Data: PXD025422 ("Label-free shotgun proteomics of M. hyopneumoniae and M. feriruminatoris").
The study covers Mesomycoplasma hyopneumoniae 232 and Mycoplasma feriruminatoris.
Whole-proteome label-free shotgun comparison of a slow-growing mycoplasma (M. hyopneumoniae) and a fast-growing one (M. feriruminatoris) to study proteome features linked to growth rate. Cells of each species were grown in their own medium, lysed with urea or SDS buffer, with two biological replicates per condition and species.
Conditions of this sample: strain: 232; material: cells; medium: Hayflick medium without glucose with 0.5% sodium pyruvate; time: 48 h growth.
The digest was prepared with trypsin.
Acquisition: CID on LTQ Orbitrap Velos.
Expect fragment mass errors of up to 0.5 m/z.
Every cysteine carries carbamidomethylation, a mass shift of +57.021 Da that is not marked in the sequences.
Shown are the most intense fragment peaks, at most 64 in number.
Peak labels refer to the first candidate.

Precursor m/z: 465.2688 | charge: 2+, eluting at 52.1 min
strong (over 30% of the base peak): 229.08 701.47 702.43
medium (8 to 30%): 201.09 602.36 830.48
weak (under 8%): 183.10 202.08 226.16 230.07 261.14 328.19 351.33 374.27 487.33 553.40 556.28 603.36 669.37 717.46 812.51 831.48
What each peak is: y(2) +NK (261.14) | y(3) +I (374.27) | y(4) +L (487.33) | y(5) +D (602.36) | y(6) +V (701.47) | y(7) +E (830.48) | b(2) +VE (229.08) | b(3) +V (328.19) | b(5) +DL (556.28) | b(6) +I (669.37) | y(7)-H2O (812.51) | a(2) (201.09) | y(5) 13C (603.36) | y(6) 13C (702.43) | y(7) 13C (831.48)
Putative peptide: VEVDLINK [0.99]
Mods: none
Chemical formula: C41H72N10O14
Calculated monoisotopic mass: 928.5229 Da
Error: +0.1 ppm
Matched intensity: 95%
Backbone bonds with an ion: 6 of 7
Precursor neutral mass: 928.523 Da
Residues the ladder does not order: N7-K8